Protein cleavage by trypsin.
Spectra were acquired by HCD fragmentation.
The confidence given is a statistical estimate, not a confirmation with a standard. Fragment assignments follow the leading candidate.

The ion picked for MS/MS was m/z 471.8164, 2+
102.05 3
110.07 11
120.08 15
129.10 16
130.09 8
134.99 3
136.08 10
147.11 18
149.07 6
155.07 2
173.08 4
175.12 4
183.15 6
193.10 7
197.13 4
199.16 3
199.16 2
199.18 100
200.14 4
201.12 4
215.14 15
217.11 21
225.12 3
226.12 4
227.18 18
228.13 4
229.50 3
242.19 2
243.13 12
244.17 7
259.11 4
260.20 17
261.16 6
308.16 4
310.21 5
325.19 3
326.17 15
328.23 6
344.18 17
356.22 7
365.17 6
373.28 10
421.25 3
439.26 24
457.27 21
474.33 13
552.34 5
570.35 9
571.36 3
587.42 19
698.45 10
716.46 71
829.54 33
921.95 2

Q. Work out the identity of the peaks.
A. 147.11 y1 +K; 260.20 y2 +I; 373.28 y3 +L; 474.33 y4 +T; 587.42 y5 +L; 716.46 y6 +E; 829.54 y7 +I; 227.18 b2 +II; 356.22 b3 +E; 570.35 b5 +LT; 129.10 y1-H2O; 130.09 y1-NH3; 242.19 y2-H2O; 698.45 y6-H2O; 552.34 b5-H2O; 199.18 a2; 328.23 a3; 197.13 internal LT-H2O; 215.14 internal LT; 225.12 internal IE-H2O; 243.13 internal IE; 326.17 internal ELT-H2O; 344.18 internal ELT; 457.27 internal IELT; 102.05 E immonium

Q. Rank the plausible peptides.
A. IIELTLIK
Certainty: very strong, 99%

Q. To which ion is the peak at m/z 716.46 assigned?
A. The ion y6 gives the peak at m/z 716.46; it corresponds to the last 6 residues (ELTLIK), charge 1+.

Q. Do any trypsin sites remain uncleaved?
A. Count: 0.